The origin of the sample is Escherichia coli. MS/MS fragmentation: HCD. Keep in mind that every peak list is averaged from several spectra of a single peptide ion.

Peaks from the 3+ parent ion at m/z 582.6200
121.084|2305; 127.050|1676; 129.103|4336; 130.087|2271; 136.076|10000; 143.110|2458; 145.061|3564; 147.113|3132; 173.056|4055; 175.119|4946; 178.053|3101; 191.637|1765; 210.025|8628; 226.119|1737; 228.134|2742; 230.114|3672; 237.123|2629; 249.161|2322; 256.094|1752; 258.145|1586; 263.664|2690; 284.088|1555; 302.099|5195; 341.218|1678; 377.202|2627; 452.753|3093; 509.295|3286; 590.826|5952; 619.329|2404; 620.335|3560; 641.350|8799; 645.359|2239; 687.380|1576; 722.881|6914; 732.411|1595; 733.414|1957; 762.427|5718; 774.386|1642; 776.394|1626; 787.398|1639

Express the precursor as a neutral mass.
1744.838 Da, the result of (m/z minus 1.00728) times 3.

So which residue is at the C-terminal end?
The residue is arginine (R).

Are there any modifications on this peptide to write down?
Yes, the following: deamidation on N1.

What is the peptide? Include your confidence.
  N(+0.98)GEYTYIINTTSGRR	0.99

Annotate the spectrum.
136.076 is imm(Y), 145.061 is a2, 173.056 is b2, 175.119 is y1, 228.134 is int(IN), 284.088 is b3-H2O, 302.099 is b3, 341.218 is int(IIN), 452.753 is y8++, 509.295 is y9++, 590.826 is y10++, 641.350 is y11++, 722.881 is y12++, 774.386 is y7-NH3, 787.398 is y13++